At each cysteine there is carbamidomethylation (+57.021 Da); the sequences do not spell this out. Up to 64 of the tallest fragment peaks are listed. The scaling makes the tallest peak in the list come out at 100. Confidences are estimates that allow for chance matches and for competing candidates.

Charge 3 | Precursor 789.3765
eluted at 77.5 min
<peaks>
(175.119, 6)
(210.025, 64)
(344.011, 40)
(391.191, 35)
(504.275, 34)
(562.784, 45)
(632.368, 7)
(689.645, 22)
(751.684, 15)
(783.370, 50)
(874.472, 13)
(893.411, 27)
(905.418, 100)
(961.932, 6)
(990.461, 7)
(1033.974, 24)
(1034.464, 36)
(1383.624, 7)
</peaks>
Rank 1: LSVSGHTDSVGSDSYNQKLSER
How sure: 99%
Elemental formula: C97H156N30O39
From protein: OmpA family protein (PP_1121, Q88NT3)
Protein positions: 157-178
Taxon: Pseudomonas putida
Order not shown by the fragments: S2-V3, T7-V10, G11-D13, S14-Y15, N16-Q17, S20-E21
Ions assigned:
ion	m/z
y1	175.119
y3	391.191
y4	504.275
y9 2+	562.784
y5	632.368
y19 3+	689.645
y21 3+	751.684
prec-H2O 3+	783.370
y7	874.472
y16 2+	893.411
y17 2+	961.932
y18 2+	990.461
y19 2+	1033.974
y12	1383.624

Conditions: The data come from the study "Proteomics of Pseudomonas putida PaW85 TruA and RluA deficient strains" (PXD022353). The sample originates from Pseudomonas putida KT2440. Experimental condition: strain: PaW85 (KT2440 isogenic); material: whole cells; genotype: rluA deletion; medium: M9 glucose + casamino acids; time: mid-log phase. Digestion: trypsin. These spectra were measured on LTQ Orbitrap XL.